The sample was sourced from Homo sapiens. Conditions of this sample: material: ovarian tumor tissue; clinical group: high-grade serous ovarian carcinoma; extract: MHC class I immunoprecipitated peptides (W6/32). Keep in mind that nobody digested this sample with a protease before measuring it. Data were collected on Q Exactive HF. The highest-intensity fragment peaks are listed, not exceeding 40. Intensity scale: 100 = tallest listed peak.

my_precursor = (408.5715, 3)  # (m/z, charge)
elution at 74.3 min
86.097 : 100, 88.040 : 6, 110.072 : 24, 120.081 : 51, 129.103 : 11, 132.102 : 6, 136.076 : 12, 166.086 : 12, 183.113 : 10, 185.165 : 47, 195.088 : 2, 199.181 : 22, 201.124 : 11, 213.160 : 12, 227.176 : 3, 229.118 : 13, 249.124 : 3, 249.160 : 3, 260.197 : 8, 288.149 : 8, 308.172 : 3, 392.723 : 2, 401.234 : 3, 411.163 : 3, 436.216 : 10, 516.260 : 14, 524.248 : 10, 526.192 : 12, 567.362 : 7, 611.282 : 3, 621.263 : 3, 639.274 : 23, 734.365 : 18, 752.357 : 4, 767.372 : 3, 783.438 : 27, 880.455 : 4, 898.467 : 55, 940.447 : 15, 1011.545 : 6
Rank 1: VLLDSEGHIKL (0.99)
Theoretical neutral mass: 1222.6921 Da
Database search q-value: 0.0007
Organism: Homo sapiens
Neutral mass: 1222.693 Da
Residues whose order the peaks leave open: V1-L2, S5-E6, G7-I9
Assigned peaks: 132.10: y1+, 260.20: y2+, 567.36: y5+, 783.44: y7+, 898.47: y8+, 1011.55: y9+, 213.16: b2+, 880.46: y8-H2O+, 185.17: a2+, 195.09: internal-GH, 199.18: internal-LL-CO, 201.12: internal-LD-CO, 227.18: internal-LL, 229.12: internal-LD, 308.17: internal-GHI, 411.16: internal-SEGH, 86.10: Imm-L/I, 88.04: Imm-D, 110.07: Imm-H